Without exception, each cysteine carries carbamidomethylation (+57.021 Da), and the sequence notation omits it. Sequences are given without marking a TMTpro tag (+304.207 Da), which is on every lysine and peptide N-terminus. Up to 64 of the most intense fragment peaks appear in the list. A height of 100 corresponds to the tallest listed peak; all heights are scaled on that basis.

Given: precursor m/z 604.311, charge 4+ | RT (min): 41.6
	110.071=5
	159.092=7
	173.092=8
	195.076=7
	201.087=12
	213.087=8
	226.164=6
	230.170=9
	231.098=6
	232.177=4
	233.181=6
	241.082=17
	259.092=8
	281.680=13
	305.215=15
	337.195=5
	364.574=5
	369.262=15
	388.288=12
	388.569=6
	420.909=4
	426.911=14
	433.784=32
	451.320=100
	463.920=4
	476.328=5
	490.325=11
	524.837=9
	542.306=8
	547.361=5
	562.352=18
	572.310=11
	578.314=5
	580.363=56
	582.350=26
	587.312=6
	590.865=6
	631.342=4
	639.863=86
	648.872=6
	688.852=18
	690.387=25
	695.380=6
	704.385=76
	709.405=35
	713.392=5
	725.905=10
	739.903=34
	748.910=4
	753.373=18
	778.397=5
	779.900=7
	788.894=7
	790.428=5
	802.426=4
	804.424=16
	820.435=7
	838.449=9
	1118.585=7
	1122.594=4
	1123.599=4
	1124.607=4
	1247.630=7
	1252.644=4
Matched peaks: 451.320: y1; 226.164: y1^2; 580.363: y2; 709.405: y3; 838.449: y4; 369.262: b1^2; 433.784: b2^2; 490.325: b3^2; 631.342: b5^2; 688.852: b6^2; 753.373: b7^2; 788.894: b8^2; 562.352: y2-18; 281.680: y2-18^2; 820.435: y4-18; 524.837: b4-98^2; 582.350: b5-98^2; 639.863: b6-98^2; 704.385: b7-98^2; 739.903: b8-98^2; 804.424: b9-98^2; 173.092: EA-28 internal; 201.087: EA internal; 231.098: EE-28 internal; 241.082: EE-18 internal; 259.092: EE internal; 305.215: intact tag
First choice: KEIS[Phospho]DDEAEEEK
Certainty: secure, 99%
Modified residues: phosphorylation on S4
Elemental formula: C81[13C]21H168N17[15N]6O40P
Monoisotopic mass: 2413.2083 Da
Explained intensity: 73%
Bond coverage: 10 of 11
Order taken from the database: S4-D5

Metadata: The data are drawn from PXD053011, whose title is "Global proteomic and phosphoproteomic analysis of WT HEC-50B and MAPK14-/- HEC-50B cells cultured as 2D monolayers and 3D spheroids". Organism: Homo sapiens. Recorded for this sample: strain: HEC-50B; material: cells; time: 12 days culture; extract: phosphopeptides (Fe-NTA enrichment); mixed conditions: wild type and MAPK14 knockout, 2D monolayer and 3D spheroid; fraction: 3. The proteins had been digested by trypsin. Acquisition details: instrument Orbitrap Exploris 480, fragmentation HCD.